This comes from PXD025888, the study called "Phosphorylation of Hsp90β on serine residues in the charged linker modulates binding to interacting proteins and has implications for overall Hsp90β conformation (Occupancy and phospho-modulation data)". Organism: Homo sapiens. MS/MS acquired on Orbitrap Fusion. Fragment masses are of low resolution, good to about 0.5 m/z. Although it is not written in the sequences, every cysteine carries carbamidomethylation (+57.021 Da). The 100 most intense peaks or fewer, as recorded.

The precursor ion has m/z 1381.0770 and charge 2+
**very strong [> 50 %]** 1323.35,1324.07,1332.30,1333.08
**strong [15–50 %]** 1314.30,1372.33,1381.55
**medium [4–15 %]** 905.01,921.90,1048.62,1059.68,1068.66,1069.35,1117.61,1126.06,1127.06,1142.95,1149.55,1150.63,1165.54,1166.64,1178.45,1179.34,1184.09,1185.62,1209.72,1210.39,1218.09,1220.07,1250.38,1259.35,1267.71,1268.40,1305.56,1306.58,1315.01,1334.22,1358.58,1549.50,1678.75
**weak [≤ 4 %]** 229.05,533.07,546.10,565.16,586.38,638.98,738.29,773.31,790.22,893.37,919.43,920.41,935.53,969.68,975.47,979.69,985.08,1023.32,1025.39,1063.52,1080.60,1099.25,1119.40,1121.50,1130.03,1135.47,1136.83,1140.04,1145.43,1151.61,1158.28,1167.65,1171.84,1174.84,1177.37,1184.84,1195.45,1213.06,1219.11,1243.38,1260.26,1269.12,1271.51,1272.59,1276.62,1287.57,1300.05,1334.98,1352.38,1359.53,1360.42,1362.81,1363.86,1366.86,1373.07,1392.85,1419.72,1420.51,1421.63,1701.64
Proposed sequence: EVS(ph)DDEAEEKEDKEEEKEKEEK (0.99)
Modified residues: phosphorylation on S3; Chemical formula: C108H174N27O55P; Calculated mass: 2760.1386 Da; Error: +0.3 ppm; Share of listed intensity explained: 39%; Backbone bonds with an ion: 6 of 21; Protein match: Heat shock protein HSP 90-alpha (HSP90AA1, P07900); Protein's organism: Homo sapiens; Measured neutral mass: 2760.139 Da
Interpreted peaks:
- p-H3PO4^2, 1332.30
- b11-H2O, 1323.35
- p-H2O^2, 1372.33
- y10, 1305.56
- b21-H3PO4^2, 1259.35
- y18^2, 1126.06
- y17^2, 1068.66
- y10+i, 1306.58
- b12-H3PO4, 1358.58
- y8, 1048.62
- y10-H2O, 1287.57
- b12-H3PO4+i, 1359.53
- y6-NH3, 773.31
- y7, 919.43
- b2, 229.05
- b10-NH3, 1195.45
- b11-H3PO4, 1243.38